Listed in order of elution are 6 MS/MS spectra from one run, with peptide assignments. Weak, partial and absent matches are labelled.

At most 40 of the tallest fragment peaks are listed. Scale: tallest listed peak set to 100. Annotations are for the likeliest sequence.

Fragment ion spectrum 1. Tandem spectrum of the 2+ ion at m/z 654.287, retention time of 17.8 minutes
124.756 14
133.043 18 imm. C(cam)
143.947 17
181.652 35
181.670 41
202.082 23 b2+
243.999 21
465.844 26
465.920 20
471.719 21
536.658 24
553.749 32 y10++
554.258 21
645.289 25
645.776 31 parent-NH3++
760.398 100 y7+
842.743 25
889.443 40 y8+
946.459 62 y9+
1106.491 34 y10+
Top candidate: SNC[Carbamidomethyl]GEGGEDVKR (confidence 90%)

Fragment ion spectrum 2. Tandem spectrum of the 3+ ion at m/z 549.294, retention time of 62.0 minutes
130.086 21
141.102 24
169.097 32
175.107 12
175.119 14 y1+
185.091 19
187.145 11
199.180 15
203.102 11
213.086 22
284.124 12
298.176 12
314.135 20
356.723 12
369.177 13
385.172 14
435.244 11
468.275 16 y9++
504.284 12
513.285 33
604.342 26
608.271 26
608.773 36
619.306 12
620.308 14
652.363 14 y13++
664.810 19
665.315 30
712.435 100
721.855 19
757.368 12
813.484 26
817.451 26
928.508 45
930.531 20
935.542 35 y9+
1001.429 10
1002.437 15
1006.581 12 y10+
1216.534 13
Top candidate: AAAEPAEAPTLAGHALR (confidence 90%)
Likely co-fragmented peptide: APDTPEVVLR (2+, m/z 548.80): 169.097: b2+; 284.124: b3+; 385.172: b4+; 712.435: y6+; 813.484: y7+; 928.508: y8+

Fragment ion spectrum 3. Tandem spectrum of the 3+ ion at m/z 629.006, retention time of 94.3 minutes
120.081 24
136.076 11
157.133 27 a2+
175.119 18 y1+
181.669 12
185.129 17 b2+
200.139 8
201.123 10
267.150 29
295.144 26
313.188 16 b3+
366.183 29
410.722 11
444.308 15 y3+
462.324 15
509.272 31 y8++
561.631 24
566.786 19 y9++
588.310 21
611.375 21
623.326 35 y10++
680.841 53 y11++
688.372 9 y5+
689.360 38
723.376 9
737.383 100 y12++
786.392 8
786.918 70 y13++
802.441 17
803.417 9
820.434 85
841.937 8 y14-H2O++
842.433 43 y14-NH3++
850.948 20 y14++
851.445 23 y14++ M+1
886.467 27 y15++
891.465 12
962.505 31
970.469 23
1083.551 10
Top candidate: LAQVLDIDTLDEDRLR (confidence 99%)
Likely co-fragmented peptide: YLHELDAQLLTGQIDR (3+, m/z 629.00): 588.310: y5+; 689.360: y6+; 802.441: y7+; 970.469: b8+; 1083.551: b9+

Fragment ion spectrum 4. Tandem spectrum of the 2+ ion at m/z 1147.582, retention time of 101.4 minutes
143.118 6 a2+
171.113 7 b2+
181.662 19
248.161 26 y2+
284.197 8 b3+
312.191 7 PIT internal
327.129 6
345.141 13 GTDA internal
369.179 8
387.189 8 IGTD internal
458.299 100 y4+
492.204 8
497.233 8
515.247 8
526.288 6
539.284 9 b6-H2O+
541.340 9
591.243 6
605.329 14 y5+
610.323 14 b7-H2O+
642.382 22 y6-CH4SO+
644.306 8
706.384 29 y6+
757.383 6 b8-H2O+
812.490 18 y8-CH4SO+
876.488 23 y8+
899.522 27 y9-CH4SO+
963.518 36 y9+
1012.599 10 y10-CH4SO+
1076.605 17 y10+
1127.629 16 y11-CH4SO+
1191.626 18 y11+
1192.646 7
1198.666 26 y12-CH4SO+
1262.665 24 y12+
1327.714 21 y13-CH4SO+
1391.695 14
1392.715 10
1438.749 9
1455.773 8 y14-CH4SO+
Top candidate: GLIGTDAFQEADISGITM[Oxidation]PITK (confidence 99%)

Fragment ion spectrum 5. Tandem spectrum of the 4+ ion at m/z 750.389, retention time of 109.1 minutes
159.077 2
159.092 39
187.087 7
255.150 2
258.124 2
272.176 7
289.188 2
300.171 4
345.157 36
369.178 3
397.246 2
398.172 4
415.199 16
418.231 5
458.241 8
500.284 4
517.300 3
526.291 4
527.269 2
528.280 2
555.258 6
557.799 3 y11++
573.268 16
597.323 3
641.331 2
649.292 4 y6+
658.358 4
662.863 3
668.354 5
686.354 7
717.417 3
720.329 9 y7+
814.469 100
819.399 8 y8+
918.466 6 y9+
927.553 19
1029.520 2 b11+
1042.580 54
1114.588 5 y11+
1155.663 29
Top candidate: AVGIDLGTTNSVVSVLEGGDPVVVANSEGSR (confidence 60%)
Likely co-fragmented peptide: SAWLDIPSLVEAAK (2+, m/z 750.41): 159.077: b2+; 289.188: y3+; 345.157: b3+; 418.231: y4+; 458.241: b4+; 517.300: y5+; 573.268: b5+; 686.354: b6+; 717.417: y7+; 814.469: y8+; 927.553: y9+; 1042.580: y10+; 1155.663: y11+

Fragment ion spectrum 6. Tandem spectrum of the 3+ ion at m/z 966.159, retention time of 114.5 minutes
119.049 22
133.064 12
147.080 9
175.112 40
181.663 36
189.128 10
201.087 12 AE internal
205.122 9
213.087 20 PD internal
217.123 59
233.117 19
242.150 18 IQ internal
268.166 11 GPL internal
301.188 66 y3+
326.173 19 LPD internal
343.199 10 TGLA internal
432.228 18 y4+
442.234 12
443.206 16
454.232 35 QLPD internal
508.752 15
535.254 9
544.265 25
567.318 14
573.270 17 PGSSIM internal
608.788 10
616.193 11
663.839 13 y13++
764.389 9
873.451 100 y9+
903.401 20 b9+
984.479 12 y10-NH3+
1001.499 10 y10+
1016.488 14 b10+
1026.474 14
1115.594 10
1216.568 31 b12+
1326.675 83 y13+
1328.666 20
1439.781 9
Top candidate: WM[Oxidation]GSGPLTGLAEIQLPDLQPGSSIMPGK (confidence 90%)

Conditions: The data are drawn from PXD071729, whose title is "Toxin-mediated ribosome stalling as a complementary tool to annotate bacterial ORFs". The biological material was derived from Mycobacterium tuberculosis H37Rv. Peptides were produced with trypsin as the protease. What were the spectra measured on? Orbitrap Eclipse.